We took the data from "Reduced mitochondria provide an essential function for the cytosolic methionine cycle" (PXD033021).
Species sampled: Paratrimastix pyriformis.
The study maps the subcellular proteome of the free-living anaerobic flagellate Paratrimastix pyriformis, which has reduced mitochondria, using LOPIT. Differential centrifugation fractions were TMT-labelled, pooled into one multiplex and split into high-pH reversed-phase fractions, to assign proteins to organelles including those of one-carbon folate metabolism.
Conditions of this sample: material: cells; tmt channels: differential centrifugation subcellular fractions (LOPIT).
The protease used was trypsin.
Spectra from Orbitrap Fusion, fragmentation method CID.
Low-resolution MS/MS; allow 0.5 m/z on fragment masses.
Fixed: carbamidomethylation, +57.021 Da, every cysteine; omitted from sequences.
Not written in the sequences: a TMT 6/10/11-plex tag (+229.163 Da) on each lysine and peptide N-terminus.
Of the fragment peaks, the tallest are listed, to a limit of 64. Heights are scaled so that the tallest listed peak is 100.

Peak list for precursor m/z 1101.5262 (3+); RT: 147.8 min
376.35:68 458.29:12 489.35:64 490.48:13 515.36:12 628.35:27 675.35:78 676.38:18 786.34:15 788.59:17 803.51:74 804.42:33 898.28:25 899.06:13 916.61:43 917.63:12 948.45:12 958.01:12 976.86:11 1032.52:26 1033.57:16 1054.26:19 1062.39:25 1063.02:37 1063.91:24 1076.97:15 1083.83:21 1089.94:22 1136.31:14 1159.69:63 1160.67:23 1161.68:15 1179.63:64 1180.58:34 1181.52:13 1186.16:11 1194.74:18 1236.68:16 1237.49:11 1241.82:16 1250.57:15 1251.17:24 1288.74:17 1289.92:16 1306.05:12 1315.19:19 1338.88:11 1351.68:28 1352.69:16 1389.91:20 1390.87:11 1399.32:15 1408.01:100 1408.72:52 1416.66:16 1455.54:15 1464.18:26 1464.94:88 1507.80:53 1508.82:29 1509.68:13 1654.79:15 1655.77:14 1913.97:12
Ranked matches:
1. DIGICDEFGDGVM[Oxidation]DGSTEGGEIQWLK 0.99
Modifications: oxidation on M13; Formula: C136[13C]8H222N32[15N]2O50S2; Calculated monoisotopic mass: 3301.5525 Da; Bond coverage: 19 of 25; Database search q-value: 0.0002; Protein's organism: Paratrimastix pyriformis
Ion assignments: 376.35 -> y1, 489.35 -> y2, 675.35 -> y3, 803.51 -> y4, 916.61 -> y5, 1159.69 -> y8, 1288.74 -> y9, 1389.91 -> y10, 898.28 -> y14 2+, 976.86 -> y16 2+, 1062.39 -> y18 2+, 1136.31 -> y19 2+, 458.29 -> b2, 515.36 -> b3, 628.35 -> b4, 788.59 -> b5, 1032.52 -> b7, 1179.63 -> b8, 1236.68 -> b9, 1351.68 -> b10, 1408.72 -> b11, 1507.80 -> b12, 1654.79 -> b13, 1913.97 -> b16, 1250.57 -> b22 2+, 1408.01 -> b24 2+, 1464.18 -> b25 2+, 1241.82 -> b22-H2O 2+, 948.45 -> b16-H2O 2+ or y15 2+, 490.48 -> y2 M+1, 676.38 -> y3 M+1, 804.42 -> y4 M+1, 917.63 -> y5 M+1, 1033.57 -> b7 M+1, 1160.67 -> y8 M+1, 1180.58 -> b8 M+1, 1237.49 -> b9 M+1, 1289.92 -> y9 M+1, 1352.69 -> b10 M+1, 1390.87 -> y10 M+1, 1508.82 -> b12 M+1, 1655.77 -> b13 M+1